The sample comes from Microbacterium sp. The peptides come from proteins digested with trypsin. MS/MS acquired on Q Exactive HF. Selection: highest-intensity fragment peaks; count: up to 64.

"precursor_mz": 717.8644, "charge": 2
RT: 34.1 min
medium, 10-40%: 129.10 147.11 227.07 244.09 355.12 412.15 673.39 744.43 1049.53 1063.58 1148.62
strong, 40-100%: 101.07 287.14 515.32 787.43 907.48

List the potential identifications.
#1 QDGAGVYAGTPIGTK	0.99

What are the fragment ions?
mz,ion
101.07,a1
129.10,y1-H2O
147.11,y1
227.07,b2-NH3
244.09,b2
355.12,b4-NH3
412.15,b5-NH3
515.32,y5
673.39,y7
744.43,y8
907.48,y9
1063.58,y11

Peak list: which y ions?
y1, y5, y7, y8, y9 and y11.

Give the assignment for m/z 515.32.
Peak at m/z 515.32, assigned y5: the last 5 residues (PIGTK), charge 1+.